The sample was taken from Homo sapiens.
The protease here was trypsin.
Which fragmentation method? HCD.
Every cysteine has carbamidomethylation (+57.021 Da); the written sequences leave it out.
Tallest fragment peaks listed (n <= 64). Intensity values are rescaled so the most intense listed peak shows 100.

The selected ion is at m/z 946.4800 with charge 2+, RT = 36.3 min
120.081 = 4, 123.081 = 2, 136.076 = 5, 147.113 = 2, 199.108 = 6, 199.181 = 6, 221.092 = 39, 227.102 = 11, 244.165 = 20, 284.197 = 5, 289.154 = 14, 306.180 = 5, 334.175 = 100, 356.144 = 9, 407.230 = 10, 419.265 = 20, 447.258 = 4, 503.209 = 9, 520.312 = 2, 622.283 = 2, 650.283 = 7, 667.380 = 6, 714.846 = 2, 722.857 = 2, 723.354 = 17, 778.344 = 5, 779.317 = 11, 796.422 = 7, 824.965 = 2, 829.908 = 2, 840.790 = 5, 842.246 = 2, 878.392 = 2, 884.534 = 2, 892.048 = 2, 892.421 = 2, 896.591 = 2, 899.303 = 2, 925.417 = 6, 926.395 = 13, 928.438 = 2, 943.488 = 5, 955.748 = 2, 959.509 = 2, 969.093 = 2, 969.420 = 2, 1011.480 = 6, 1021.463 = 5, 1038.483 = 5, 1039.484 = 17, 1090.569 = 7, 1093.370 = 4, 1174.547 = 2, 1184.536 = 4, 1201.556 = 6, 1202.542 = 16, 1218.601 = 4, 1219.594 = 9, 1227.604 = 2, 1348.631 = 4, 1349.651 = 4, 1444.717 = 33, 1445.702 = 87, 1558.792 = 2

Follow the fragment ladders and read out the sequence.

The precursor m/z of 946.4800 at charge 2+ translates to a neutral mass of 1890.945 Da.

y series, reading in from the C-terminus, initial value water plus a proton (19.018):
y1 147.113: +128.095 = K
y2 244.165: +97.052 = P
y3 407.230: +163.065 = Y
y4 520.312: +113.082 = L/I
y5 667.380: +147.068 = F
y6 796.422: +129.042 = a mass that would fit E
y7 943.488: +147.066 = F
y8 1090.569: +147.081 = F
y9 1219.594: +129.025 = E
y10 1348.631: +129.037 = E
y11 1445.702: +97.071 = P
y12 1558.792: +113.090 = L/I
Taking the last y ion from MH+ leaves 333.16 = perhaps F + W (order unknown)

Beginning at a proton (1.007), read the b ions from the N-terminus:
b2 221.092: +220.085 = perhaps G + Y (order unknown)
b3 334.175: +113.083 = L/I
b4 447.258: +113.083 = L/I

The steps fix [220.085 Da]LLPEEFF[129.042 Da]FLYPK, where a mass stands for residues that they leave open. I and L are not distinguished.

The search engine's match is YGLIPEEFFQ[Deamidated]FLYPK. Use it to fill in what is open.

220.085 Da is YG, whose residues add up to 220.085.
129.042 Da is Q[Deamidated], whose residues add up to 129.043.
The whole peptide comes to 1890.944 Da, against 1890.945 measured.

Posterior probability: 99%
Identified fragments:
y1: 147.113
y2: 244.165
y3: 407.230
y4: 520.312
y5: 667.380
y6: 796.422
y7: 943.488
y8: 1090.569
y9: 1219.594
y10: 1348.631
y11: 1445.702
y11²⁺: 723.354
y12: 1558.792
b2: 221.092
b3: 334.175
b4: 447.258
y11-NH3²⁺: 714.846
a3: 306.180
a4: 419.265
internal PE-CO: 199.108
internal PE: 227.102
internal GLI: 284.197
internal PEE: 356.144
internal PEEFF: 650.283
immonium F: 120.081
immonium Y: 136.076